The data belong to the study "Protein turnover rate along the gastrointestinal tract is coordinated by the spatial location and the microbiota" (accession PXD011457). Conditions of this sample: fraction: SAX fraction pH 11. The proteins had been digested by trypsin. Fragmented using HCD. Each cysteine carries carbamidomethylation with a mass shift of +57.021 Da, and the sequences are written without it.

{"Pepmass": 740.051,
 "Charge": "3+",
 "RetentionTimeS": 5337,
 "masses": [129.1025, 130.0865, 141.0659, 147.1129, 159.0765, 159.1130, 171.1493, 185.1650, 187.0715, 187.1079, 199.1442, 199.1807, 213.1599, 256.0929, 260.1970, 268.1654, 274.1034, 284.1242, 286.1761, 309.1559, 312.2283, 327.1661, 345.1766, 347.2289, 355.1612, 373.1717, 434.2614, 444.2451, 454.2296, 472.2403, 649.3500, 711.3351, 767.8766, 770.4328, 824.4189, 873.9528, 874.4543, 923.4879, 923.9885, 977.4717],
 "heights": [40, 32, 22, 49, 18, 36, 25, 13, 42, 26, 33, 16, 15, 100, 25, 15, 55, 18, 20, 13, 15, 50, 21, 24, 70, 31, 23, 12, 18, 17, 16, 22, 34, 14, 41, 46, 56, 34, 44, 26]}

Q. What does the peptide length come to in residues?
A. The peptide is 20 residues long.

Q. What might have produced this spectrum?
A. ADSVVVLLCRQPCASQSSLK (very strong, 99%)

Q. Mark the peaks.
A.
y1	147.1129
y2	260.1970
y3	347.2289
y4	434.2614
y6	649.3500
y9	977.4717
y12^2	711.3351
y13^2	767.8766
y14^2	824.4189
y15^2	873.9528
y16^2	923.4879
b2	187.0715
b3	274.1034
b4	373.1717
b5	472.2403
y1-H2O	129.1025
y1-NH3	130.0865
b3-H2O	256.0929
b4-H2O	355.1612
b5-H2O	454.2296
a2	159.0765
a4	345.1766
a5	444.2451
internal SV-CO	159.1130
internal VV-CO	171.1493
internal VL-CO	185.1650
internal SV	187.1079
internal VV	199.1442
internal VL	213.1599
internal SVV-H2O	268.1654
internal SVV	286.1761
internal VVL	312.2283
y15^2 iso1	874.4543
y16^2 iso1	923.9885

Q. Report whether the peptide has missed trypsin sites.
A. 1 missed: after R10.